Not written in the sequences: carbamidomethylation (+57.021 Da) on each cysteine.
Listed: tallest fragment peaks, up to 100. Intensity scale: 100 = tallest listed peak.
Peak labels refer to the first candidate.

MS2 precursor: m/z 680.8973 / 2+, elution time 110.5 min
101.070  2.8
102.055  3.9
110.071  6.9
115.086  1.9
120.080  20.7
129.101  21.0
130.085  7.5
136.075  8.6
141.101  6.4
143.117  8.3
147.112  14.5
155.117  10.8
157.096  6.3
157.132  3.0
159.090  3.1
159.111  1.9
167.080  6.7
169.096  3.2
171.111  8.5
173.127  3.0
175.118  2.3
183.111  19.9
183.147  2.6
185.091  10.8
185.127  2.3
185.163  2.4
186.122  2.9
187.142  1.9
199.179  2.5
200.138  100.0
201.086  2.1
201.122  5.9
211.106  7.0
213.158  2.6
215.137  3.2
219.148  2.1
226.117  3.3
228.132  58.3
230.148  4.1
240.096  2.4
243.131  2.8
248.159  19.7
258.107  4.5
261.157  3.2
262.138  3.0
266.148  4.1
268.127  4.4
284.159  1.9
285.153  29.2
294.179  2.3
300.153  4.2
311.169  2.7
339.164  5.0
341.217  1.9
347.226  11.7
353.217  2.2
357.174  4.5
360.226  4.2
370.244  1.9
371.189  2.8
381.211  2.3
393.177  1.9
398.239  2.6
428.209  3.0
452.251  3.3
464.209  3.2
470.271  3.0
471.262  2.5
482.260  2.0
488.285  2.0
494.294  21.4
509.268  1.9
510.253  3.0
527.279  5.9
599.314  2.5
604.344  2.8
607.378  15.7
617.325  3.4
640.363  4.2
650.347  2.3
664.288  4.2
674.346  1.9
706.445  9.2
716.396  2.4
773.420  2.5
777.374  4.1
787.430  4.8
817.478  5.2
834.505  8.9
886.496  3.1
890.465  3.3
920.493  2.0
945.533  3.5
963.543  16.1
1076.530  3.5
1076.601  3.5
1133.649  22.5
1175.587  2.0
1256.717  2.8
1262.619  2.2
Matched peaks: 200.138 a(2), 228.132 b(2), 285.153 b(3), 1133.649 y(10), 494.294 y(4), 129.101 y(1)-H2O, 120.080 imm. F, 183.111 int(VT-H2O), 248.159 y(2), 963.543 y(8), 607.378 y(5), 147.112 y(1), 347.226 y(3), 706.445 y(6), 834.505 y(7), 171.111 int(LG), 143.117 int(LG-CO), 130.085 y(1)-NH3, 211.106 b(2)-NH3, 527.279 b(5), 201.122 int(VT), 817.478 y(7)-NH3, 339.164 int(EQV-H2O), 258.107 int(EQ), 357.174 int(EQV), 268.127 b(3)-NH3, 360.226 int(VLF), 300.153 int(GLE), 230.148 y(2)-H2O, 102.055 imm. E, 945.533 y(8)-H2O, 261.157 int(LF), 215.137 int(LE-CO), 428.209 int(GLEQ), 510.253 b(5)-NH3, 173.127 int(VT-CO), 371.189 int(LEQ), 243.131 int(LE), 101.070 imm. Q, 398.239 b(4), 213.158 int(VL), 240.096 int(EQ-H2O), 185.163 int(VL-CO), 381.211 b(4)-NH3, 488.285 int(QVLF), 341.217 int(QVL), 370.244 a(4), 509.268 b(5)-H2O
Peptide: NLGLEQVLFVTK
Estimated probability: 99%
Other contenders: n/a
Formula: C63H105N15O18
Calculated mass: 1359.7762 Da
Mass error: +2.8 ppm
Explained intensity: 74%
Measured neutral mass: 1359.780 Da
Order not shown by the fragments: N1-L2

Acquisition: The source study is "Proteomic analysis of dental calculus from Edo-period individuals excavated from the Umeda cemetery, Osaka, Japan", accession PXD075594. Palaeoproteomic analysis of dental calculus from premodern commoners buried in an urban cemetery, used to identify dietary proteins and assess the accessibility of food items. Calculus from each individual was extracted separately, and EDTA and pellet fractions were analysed by LC-MS/MS alongside bone collagen stable isotope analysis. Sample conditions: organism: Homo sapiens; material: dental calculus (archaeological). Digestion enzyme: trypsin. The instrument in this experiment was Q Exactive Plus; ions were fragmented by HCD.